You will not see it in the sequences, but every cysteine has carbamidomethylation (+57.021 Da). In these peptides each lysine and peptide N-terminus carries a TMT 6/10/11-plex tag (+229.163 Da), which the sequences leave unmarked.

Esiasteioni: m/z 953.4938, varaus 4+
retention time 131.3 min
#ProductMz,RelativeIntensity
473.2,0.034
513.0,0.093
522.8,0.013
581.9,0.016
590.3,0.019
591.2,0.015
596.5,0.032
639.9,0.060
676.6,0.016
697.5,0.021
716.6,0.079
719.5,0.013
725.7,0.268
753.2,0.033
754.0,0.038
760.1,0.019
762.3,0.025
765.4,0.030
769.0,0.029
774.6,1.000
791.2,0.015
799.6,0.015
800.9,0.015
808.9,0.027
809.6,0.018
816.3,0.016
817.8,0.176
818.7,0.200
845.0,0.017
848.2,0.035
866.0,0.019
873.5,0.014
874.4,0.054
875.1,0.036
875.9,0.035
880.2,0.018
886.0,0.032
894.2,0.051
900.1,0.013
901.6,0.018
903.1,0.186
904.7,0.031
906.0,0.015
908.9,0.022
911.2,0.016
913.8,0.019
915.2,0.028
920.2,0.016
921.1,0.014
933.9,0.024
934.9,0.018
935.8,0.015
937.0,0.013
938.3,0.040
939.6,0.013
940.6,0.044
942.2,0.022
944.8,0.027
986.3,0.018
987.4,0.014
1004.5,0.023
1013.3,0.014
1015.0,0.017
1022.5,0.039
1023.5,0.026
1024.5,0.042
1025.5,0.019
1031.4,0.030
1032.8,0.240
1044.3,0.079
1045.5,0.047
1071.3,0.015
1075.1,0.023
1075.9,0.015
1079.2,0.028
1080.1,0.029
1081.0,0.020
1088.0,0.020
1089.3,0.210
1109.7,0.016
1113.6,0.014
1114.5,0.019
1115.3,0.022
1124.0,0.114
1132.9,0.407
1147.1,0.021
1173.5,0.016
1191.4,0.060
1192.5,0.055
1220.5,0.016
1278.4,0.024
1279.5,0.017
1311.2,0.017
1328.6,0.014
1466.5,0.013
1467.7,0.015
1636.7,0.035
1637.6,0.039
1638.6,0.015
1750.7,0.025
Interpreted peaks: y2 = 473.2, y5^2 = 513.0, y16^3 or y9^2 = 725.7, y11-98^2 = 769.0, y10^2 = 774.6, y11^2 = 817.8, b16^2 = 818.7, b8 = 848.2, y13^2 = 903.1, y5 = 1024.5, y5+i = 1025.5, y15^2 = 1031.4, b20^2 = 1032.8, b10 = 1044.3, b10+i = 1045.5, y16^2 = 1088.0, b21^2 = 1089.3, b22^2 = 1132.9, b16 = 1636.7, b16+i = 1637.6
Matches:
1) ADSSSGGGPVFSSTGILEQGLSPGDSS(ph)PPKPK	leaning, 70%
2) ADSSSGGGPVFSSTGILEQGLSPGDS(ph)SPPKPK	doubtful, 30%
Positional isomers that this scan does not fully resolve.
Source protein: Rho GTPase-activating protein 17 (Arhgap17, Q3UIA2); Protein positions: 549-580; Species: Mus musculus; Measured neutral mass: 3809.946 Da

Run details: Sampled organism(s): Mus musculus. The sample: strain: Collaborative Cross strains (mixed in multiplex); material: liver; treatment: fasted 6 hours; extract: Fe-NTA phosphopeptide enrichment; multiplexed samples: male and female mice of 58 Collaborative Cross strains plus pooled reference. The proteins underwent trypsin digestion. Spectra were acquired by CID fragmentation. Expect fragment mass errors of up to 0.5 m/z.